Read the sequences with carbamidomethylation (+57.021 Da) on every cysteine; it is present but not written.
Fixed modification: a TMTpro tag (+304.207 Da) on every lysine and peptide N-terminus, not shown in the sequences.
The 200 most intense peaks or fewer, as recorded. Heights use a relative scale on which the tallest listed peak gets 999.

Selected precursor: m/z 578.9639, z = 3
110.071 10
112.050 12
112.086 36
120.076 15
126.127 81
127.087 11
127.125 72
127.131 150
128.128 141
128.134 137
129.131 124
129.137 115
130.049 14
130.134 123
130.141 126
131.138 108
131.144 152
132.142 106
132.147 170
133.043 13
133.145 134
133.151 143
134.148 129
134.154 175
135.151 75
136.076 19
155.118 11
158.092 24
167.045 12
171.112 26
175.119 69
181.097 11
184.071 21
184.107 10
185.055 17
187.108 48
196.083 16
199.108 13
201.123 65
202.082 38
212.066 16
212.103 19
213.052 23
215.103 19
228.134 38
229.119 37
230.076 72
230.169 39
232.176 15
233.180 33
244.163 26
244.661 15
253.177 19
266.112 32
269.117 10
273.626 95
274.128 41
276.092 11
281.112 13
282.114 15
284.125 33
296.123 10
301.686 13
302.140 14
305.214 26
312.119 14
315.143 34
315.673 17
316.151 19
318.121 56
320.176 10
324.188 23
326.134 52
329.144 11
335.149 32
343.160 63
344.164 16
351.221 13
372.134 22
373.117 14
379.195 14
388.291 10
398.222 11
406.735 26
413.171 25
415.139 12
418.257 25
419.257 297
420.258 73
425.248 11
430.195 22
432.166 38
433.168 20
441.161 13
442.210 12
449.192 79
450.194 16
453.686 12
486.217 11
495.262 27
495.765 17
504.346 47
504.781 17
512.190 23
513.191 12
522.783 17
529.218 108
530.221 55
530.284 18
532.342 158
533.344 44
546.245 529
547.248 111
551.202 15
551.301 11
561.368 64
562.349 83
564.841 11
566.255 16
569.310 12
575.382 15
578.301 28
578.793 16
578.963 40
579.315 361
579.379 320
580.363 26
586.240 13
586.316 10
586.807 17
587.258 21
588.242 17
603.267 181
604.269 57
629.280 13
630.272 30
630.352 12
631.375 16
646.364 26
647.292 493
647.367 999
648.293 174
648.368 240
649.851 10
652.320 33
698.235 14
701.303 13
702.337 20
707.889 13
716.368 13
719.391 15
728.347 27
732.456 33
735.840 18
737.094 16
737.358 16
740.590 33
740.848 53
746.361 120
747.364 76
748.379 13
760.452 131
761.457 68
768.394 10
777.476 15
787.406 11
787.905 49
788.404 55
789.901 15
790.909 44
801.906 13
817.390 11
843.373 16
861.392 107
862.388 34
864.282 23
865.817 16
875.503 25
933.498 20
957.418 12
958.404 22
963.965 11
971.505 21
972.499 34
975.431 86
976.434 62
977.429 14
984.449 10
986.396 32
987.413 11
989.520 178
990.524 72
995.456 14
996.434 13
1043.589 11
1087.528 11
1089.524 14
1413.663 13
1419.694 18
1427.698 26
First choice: NIDINDVTPNCR
How sure: confident
Modified residues: only the fixed ones | Calculated monoisotopic mass: 1733.8691 Da | Bond coverage: 11 of 11 | Protein: 26S proteasome regulatory subunit 8 (PSMC5, P62195) | Order taken from the database: none
Ion assignments: 112.09 Imm-R-NH3 | 126.13 reporter ion | 127.13 reporter ion | 127.13 reporter ion | 128.13 reporter ion | 128.13 reporter ion | 129.13 reporter ion | 129.14 reporter ion | 130.13 reporter ion | 130.14 reporter ion | 131.14 reporter ion | 131.14 reporter ion | 132.14 reporter ion | 132.15 reporter ion | 133.04 Imm-C(cam) | 133.15 reporter ion | 133.15 reporter ion | 134.15 reporter ion | 134.15 reporter ion | 135.15 reporter ion | 158.09 y1-NH3 | 171.11 internal-TP-CO | 175.12 y1 | 181.10 internal-TP-H2O | 184.11 internal-PN-CO | 187.11 internal-DV-CO | 199.11 internal-TP | 201.12 internal-VT | 202.08 internal-ND-CO | 212.10 internal-PN | 215.10 internal-DV | 228.13 internal-IN | 229.12 internal-ID | 230.08 internal-ND | 273.63 y4++ | 274.13 y4++ isotope | 305.21 tag ion | 315.14 y5-H2O++ | 316.15 internal-DVT | 318.12 y2-NH3 | 329.14 internal-NDV | 335.15 y2 | 343.16 internal-DIN | 344.16 internal-DIN isotope | 372.13 internal-PNC | 419.26 b1 | 420.26 b1 isotope | 430.20 internal-NDVT | 432.17 y3-NH3 | 433.17 y3-NH3 isotope | 449.19 y3 | 450.19 y3 isotope | 504.35 a2 | 529.22 y4-NH3 | 530.22 y4-NH3 isotope | 532.34 b2 | 533.34 b2 isotope | 546.25 y4 | 547.25 y4 isotope | 578.96 prec+++ | 629.28 y5-H2O | 630.27 y5-NH3 | 647.29 y5 | 647.37 b3 | 648.29 y5 isotope | 648.37 b3 isotope | 728.35 y6-H2O | 732.46 a4 | 746.36 y6 | 747.36 y6 isotope | 760.45 b4 | 761.46 b4 isotope | 843.37 y7-H2O | 861.39 y7 | 862.39 y7 isotope | 957.42 y8-H2O | 958.40 y8-NH3 | 971.51 b6-H2O | 972.50 b6-NH3 | 975.43 y8 | 976.43 y8 isotope | 977.43 y8 2nd isotope | 989.52 b6 | 990.52 b6 isotope

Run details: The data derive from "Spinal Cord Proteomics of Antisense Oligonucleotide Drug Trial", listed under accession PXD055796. Taxon: Homo sapiens. The digest was prepared with trypsin. The fragmentation method was HCD, and the measurements were made on Orbitrap Astral.